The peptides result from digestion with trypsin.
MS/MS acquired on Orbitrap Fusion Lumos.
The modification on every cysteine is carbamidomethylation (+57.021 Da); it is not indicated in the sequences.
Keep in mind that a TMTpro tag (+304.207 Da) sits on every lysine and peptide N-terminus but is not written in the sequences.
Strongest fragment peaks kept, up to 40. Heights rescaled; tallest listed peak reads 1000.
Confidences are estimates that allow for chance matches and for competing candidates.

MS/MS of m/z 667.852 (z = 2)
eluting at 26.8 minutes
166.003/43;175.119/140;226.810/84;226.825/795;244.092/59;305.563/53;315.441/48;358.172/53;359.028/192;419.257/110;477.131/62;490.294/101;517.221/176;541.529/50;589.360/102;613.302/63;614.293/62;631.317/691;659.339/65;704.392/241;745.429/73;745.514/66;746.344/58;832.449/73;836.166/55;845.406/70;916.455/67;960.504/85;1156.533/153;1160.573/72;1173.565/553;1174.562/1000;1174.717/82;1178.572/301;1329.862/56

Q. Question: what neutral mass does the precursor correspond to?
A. A neutral mass of 1333.689 Da follows from (m/z − 1.00728) × 2.

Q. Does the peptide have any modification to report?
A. No, none.

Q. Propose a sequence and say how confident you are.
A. NAVDQQAER (0.99)

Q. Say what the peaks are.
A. 175.119 y1, 358.172 y3-NH3, 419.257 b1, 490.294 b2, 589.360 b3, 613.302 y5-H2O, 614.293 y5-NH3, 631.317 y5, 659.339 precursor-NH3^2, 704.392 b4, 746.344 y6, 832.449 b5, 845.406 y7, 916.455 y8, 960.504 b6, 1160.573 b8

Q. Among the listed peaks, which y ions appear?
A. y1, y5, y6, y7 and y8.

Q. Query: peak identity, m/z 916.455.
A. Ion: y8. m/z: 916.455. Corresponds to the last 8 residues (AVDQQAER), charge 1+.